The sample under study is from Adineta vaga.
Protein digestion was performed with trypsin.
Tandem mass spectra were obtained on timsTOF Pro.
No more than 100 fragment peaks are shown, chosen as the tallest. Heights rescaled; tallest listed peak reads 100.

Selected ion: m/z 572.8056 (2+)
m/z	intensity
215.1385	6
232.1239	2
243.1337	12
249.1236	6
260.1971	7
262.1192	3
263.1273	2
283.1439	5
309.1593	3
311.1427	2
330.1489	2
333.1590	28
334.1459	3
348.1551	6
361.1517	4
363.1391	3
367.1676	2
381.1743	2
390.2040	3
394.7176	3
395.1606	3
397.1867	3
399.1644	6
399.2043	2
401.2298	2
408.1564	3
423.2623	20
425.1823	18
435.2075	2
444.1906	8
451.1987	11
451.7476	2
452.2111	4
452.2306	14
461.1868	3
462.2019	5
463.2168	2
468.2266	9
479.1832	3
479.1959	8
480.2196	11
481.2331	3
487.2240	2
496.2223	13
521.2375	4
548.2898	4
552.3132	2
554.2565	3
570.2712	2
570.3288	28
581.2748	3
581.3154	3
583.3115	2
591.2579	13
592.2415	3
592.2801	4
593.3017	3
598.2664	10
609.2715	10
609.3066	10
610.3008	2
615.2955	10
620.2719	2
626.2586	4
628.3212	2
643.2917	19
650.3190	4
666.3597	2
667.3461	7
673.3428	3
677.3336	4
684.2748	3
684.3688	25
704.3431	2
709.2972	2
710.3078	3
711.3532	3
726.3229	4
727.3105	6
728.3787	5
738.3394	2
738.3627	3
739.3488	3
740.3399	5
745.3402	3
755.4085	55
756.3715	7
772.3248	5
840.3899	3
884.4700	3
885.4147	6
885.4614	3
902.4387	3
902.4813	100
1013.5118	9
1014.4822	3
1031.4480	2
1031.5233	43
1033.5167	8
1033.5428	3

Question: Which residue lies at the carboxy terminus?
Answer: Lysine, K.

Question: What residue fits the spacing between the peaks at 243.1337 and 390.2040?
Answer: The spacing comes out at 147.0703. That corresponds to phenylalanine (F), residue mass 147.0684.

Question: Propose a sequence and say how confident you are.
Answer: IEFANFYLK (very high, 99%)

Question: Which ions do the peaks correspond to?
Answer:
a2: 215.14
b2: 243.13
y2: 260.20
int(NF): 262.12
int(FAN): 333.16
int(EFA): 348.16
b3: 390.20
y3: 423.26
int(NFY): 425.18
y7^2: 451.75
int(EFAN): 462.20
int(ANFY): 496.22
y4: 570.33
y5-NH3: 667.35
y5: 684.37
b6-H2O: 704.34
y6: 755.41
b7: 885.41
y7-NH3: 885.46
y7: 902.48
y8-H2O: 1013.51
y8-NH3: 1014.48
y8: 1031.52

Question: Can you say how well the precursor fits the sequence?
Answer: We calculate m/z 572.8055, so the error is +0.2 ppm.

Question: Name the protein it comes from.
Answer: Importin N-terminal domain-containing protein (EDS130_LOCUS15384, A0A814HJE5, Adineta ricciae), residues 313 to 321; the same sequence is also encoded elsewhere (other genes: 7).

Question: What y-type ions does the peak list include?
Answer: y2, y3, y4, y5, y6, y7 and y8.